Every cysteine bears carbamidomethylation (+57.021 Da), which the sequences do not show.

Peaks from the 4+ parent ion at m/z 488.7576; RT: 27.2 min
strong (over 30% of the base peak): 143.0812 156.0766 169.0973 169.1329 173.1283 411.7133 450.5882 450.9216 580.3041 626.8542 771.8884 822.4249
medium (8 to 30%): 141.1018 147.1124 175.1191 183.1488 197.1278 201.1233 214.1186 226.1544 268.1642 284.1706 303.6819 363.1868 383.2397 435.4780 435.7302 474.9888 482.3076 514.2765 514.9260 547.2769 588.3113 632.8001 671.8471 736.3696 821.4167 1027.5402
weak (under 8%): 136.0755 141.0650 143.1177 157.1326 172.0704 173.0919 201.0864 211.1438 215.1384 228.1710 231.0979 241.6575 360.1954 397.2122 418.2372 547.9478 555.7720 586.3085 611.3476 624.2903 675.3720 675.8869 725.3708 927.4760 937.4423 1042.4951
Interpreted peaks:
156.0766,y1 +H
284.1706,y2 +K
383.2397,y3 +V
482.3076,y4 +V
241.6575,y4²⁺
611.3476,y5 +E
927.4760,y9
671.8471,y13²⁺
736.3696,y14²⁺ +E
771.8884,y15²⁺ +A
514.9260,y15³⁺
821.4167,y16²⁺ +V
547.9478,y16³⁺
580.3041,y17³⁺ +P
435.4780,y17⁴⁺
143.0812,b2 +AA
214.1186,b3 +A
268.1642,int APV
435.7302,y17⁴⁺ 13C
Proposed peptides: {"AAAPVAETAKDAGSTEVVKH": 0.99}
Modified residues: none
Precursor mass error: +0.1 ppm
Backbone bonds with an ion: 12 of 19
Protein match: Lon protease (lon, A0AB74DBG3)
Location: 788-807
Order not fixed by the main ion series: T8-D11, A12-T15
Probably co-isolated: SLGNGVDPHEVANR (3+, m/z 488.91): y1 175.1191, b2 201.1233, y3 360.1954, y5 588.3113, y6 725.3708, y8 937.4423

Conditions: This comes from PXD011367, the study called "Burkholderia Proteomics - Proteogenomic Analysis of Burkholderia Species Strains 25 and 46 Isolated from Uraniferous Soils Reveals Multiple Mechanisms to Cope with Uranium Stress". This sample is of Burkholderia sp. H5.7(2011) origin. Experimental condition: strain: SRS-46; genome: SAMN08567954; material: cells; treatment: untreated (no uranium); dose: 0 µM uranium; time: 1 day; medium: 4 M medium with 0.04% yeast extract. Proteolysis: trypsin. Mass spectrometer: Q Exactive.